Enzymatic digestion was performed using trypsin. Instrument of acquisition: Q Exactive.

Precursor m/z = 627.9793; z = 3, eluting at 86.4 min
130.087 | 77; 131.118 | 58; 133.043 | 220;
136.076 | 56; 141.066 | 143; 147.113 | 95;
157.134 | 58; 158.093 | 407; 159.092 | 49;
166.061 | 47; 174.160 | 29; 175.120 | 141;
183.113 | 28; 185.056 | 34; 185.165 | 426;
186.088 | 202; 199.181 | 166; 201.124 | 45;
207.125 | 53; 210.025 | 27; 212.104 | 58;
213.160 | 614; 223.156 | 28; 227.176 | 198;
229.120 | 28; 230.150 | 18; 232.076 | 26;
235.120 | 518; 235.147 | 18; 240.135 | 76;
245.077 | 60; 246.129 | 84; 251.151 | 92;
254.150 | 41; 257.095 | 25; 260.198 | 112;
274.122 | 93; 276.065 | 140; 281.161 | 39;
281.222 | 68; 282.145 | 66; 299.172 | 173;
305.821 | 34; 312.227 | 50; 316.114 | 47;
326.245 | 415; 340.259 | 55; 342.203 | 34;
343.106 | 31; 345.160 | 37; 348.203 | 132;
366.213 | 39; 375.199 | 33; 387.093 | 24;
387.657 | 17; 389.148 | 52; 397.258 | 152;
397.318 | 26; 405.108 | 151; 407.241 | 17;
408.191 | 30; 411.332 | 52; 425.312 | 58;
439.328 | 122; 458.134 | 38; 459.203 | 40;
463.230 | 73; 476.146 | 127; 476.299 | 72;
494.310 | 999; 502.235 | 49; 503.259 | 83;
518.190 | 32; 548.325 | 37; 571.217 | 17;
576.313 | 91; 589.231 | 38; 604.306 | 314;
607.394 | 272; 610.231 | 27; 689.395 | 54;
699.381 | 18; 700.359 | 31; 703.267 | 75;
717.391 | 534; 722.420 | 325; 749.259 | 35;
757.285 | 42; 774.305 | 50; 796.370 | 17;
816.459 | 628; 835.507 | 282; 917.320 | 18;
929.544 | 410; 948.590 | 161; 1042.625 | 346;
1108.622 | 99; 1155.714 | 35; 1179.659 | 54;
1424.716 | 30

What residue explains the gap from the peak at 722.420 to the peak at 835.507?
The match is leucine or isoleucine (L/I): gap 113.087, residue mass 113.084.

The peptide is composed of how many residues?
16 residues in total.

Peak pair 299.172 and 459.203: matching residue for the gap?
The gap is 160.031, which matches cysteine (C) with carbamidomethylation, residue mass 160.031.

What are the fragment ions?
y1 147.113
y2 260.198
y3 397.258
y4 494.310
y5 607.394
y6 722.420
y7 835.507
y8 948.590
y9 1108.622
y10 1179.659
b2 186.088
b3 299.172
b4 459.203
b6 703.267
b7 774.305
y1-NH3 130.087
y4-H2O 476.299
b3-H2O 281.161
b3-NH3 282.145
b7-NH3 757.285
b8-NH3 917.320
a2 158.093
internal DEA 316.114
internal LLD 342.203
internal ALC(+57.02) 345.160
internal IPH 348.203
internal LC(+57.02)D 389.148
internal C(+57.02)DE 405.108
internal DIPH 463.230
internal C(+57.02)DEA 476.146
internal C(+57.02)LLD 502.235
internal LC(+57.02)DE 518.190
imm C(cam) 133.043

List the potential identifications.
1) NALC(+57.02)DEAC(+57.02)LLDIPHLK (0.99)

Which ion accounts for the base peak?
The peak at m/z 494.310 is y4: the last 4 residues (PHLK), charge 1+.

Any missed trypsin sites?
Count: 0.

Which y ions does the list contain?
y1, y2, y3, y4, y5, y6, y7, y8, y9 and y10.

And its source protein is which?
V-type proton ATPase subunit C (BN1205_100750, B6K9L7), residues 43 to 58.